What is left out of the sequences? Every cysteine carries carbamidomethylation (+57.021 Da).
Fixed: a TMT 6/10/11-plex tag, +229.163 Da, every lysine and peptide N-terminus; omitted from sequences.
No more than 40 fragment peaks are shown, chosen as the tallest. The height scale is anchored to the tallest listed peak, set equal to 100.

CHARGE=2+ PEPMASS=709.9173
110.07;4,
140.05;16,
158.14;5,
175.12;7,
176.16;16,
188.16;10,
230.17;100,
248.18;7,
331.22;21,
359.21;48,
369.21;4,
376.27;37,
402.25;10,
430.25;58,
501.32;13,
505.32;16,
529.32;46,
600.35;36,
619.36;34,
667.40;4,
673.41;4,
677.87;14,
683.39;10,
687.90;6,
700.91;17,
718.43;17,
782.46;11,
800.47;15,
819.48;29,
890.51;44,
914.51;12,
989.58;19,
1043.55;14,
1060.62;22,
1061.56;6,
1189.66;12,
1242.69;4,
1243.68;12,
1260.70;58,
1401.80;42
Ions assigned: y1 at 376.27, y2 at 505.32, y3 at 619.36, y4 at 718.43, y5 at 819.48, y6 at 890.51, y7 at 989.58, y8 at 1060.62, b1 at 359.21, b2 at 430.25, b3 at 529.32, b4 at 600.35, b6 at 800.47, b7 at 914.51, b8 at 1043.55, b5-H2O at 683.39, b6-H2O at 782.46, a1 at 331.22, a2 at 402.25, a3 at 501.32, precursor-H2O(2+) at 700.91, tag ion at 230.17
Assignment: EAVATVNQ[+0.9840]K
Confidence in the match: very high
Mods: deamidation on Q8
Theoretical neutral mass: 1417.8182 Da
Mass error: +1.3 ppm
Explained intensity: 73%
Species: Nematostella vectensis
Measured neutral mass: 1417.820 Da

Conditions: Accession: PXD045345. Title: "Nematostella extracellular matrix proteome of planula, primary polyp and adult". Source organism: Nematostella vectensis. Sample details: material: decellularized mesoglea (extracellular matrix). Protease used: trypsin. Acquisition was done on Q Exactive.